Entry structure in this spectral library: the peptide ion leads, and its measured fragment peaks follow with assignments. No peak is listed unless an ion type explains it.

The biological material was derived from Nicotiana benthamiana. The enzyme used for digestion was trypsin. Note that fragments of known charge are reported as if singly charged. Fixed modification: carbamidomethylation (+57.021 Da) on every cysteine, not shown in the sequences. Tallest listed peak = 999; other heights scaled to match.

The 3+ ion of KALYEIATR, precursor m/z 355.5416
102.055, 286 (imm. E)
136.076, 999 (imm. Y)
158.092, 38 (y1-NH3)
175.119, 292 (y1)
259.140, 42 (y2-NH3)
276.166, 166 (y2)
313.223, 102 (b3)
329.194, 38 (y3-H2O)
347.204, 773 (y3)
448.293, 36 (a4)
460.288, 259 (y4)
476.286, 209 (b4)
571.319, 59 (y5-H2O)
577.334, 48 (a5)
587.314, 30 (b5-H2O)
589.329, 38 (y5)
605.328, 281 (b5)
Estimated confidence: 99%

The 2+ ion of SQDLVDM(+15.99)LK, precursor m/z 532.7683
129.102, 360 (y1-H2O)
130.086, 142 (y1-NH3)
147.113, 272 (y1)
216.098, 417 (b2)
260.197, 109 (y2)
331.125, 238 (b3)
407.232, 90 (y3)
522.259, 249 (y4)
621.326, 315 (y5)
734.411, 206 (y6)
785.441, 378 (y7-CH4SO)
849.438, 695 (y7)
900.418, 999 (b8-H2O)
960.477, 96 (y8-NH3)
Estimated confidence: 99%

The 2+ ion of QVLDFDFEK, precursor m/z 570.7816
101.071, 118 (a1)
102.055, 91 (imm. E)
120.081, 660 (imm. F)
129.102, 366 (y1-H2O)
130.086, 122 (y1-NH3)
147.113, 291 (y1)
200.139, 629 (a2)
210.124, 238 (b2-H2O)
211.108, 77 (b2-NH3)
228.134, 195 (b2)
258.144, 112 (y2-H2O)
276.155, 141 (y2)
323.207, 49 (b3-H2O)
324.192, 49 (b3-NH3)
378.129, 84 (internal-DFD)
423.224, 256 (y3)
438.235, 101 (b4-H2O)
538.250, 148 (y4)
685.317, 556 (y5)
700.327, 263 (b6-H2O)
782.334, 63 (y6-H2O)
800.345, 866 (y6)
847.397, 105 (b7-H2O)
913.429, 999 (y7)
976.441, 49 (b8-H2O)
1012.500, 56 (y8)
Estimated confidence: 99%

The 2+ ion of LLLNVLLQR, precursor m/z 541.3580
101.071, 63 (imm. Q)
175.119, 133 (y1)
199.180, 636 (a2)
200.139, 32 (internal-LN-CO)
227.175, 494 (b2)
228.134, 136 (internal-LN)
286.152, 27 (y2-NH3)
303.178, 48 (y2)
327.203, 66 (internal-LNV)
340.260, 25 (b3)
341.219, 28 (internal-LLN)
416.261, 195 (y3)
437.276, 27 (b4-NH3)
440.287, 52 (internal-LLNV)
454.303, 25 (b4)
529.345, 388 (y4)
628.414, 243 (y5)
742.456, 672 (y6)
838.514, 45 (y7-NH3)
855.540, 999 (y7)
968.626, 90 (y8)
Estimated confidence: 99%

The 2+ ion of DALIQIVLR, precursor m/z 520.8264
101.071, 17 (imm. Q)
159.076, 158 (a2)
175.119, 110 (y1)
187.071, 323 (b2)
199.180, 126 (internal-LI-CO)
213.160, 12 (internal-IV)
227.175, 46 (internal-LI)
242.150, 54 (internal-IQ)
271.177, 22 (y2-NH3)
272.160, 53 (a3)
288.203, 60 (y2)
300.155, 416 (b3)
341.218, 15 (internal-QIV)
355.235, 37 (internal-LIQ)
370.244, 14 (y3-NH3)
385.243, 12 (a4)
387.271, 109 (y3)
413.240, 42 (b4)
454.302, 10 (internal-IQIV)
500.355, 276 (y4)
541.297, 13 (b5)
611.387, 75 (y5-NH3)
628.413, 999 (y5)
724.470, 12 (y6-NH3)
741.497, 736 (y6)
854.582, 159 (y7)
Estimated confidence: 99%

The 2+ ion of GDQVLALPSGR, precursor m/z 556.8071
101.071, 341 (imm. Q)
157.097, 68 (internal-PS-CO)
173.055, 108 (b2)
175.119, 154 (y1)
183.149, 153 (internal-LP-CO)
185.092, 37 (internal-PS)
185.165, 67 (internal-VL-CO)
200.139, 40 (internal-QV-CO)
211.144, 69 (internal-LP)
213.159, 46 (internal-VL)
228.134, 63 (internal-QV)
244.093, 54 (internal-DQ)
273.118, 43 (a3)
283.103, 38 (b3-H2O)
301.114, 455 (b3)
372.188, 82 (a4)
399.198, 66 (y4-NH3)
400.181, 138 (b4)
416.225, 489 (y4)
529.308, 318 (y5)
584.302, 39 (b6)
600.346, 801 (y6)
713.430, 999 (y7)
812.499, 242 (y8)
Estimated confidence: 99%